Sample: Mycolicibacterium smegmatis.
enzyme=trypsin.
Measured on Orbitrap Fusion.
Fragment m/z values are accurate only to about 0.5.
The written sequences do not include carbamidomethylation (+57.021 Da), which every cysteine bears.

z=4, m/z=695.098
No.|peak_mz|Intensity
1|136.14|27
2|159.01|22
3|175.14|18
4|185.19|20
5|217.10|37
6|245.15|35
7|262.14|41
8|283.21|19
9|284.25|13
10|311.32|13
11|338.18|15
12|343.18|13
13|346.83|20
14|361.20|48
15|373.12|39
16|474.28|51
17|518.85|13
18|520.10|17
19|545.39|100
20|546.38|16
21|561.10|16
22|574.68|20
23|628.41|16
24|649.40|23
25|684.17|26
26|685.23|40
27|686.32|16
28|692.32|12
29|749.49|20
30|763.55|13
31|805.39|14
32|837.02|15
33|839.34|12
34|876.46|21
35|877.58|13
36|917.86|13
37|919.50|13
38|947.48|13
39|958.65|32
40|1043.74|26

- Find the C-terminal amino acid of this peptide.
  That is arginine (R).

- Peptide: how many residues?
  25 amino acid residues.

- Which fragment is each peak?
  y1 +R = 175.14; y2 +S = 262.14; y3 +V = 361.20; y4 +L = 474.28; y5 +A = 545.39; y6 +M[Oxidation] = 692.32; y6²⁺ = 346.83; y7 +G = 749.49; y9 +GL = 919.50; y18²⁺ = 917.86; b2 +DE = 245.15; b3 +Q = 373.12; b17²⁺ = 958.65; b19²⁺ +LG = 1043.74; y3-H2O = 343.18; a2 = 217.10; b4 or b13³⁺ = 520.10; Imm-Y = 136.14; y5 13C = 546.38

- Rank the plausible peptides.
  1. DEQFYLFGLGHHISVDGLGM[Oxidation]ALVSR, 99%

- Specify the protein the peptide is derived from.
  Non-ribosomal peptide synthetase (mps1, Q3L892), residues 127 to 151; number of other genes with the same peptide: 1.

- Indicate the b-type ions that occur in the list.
  b2, b3, b17 and b19.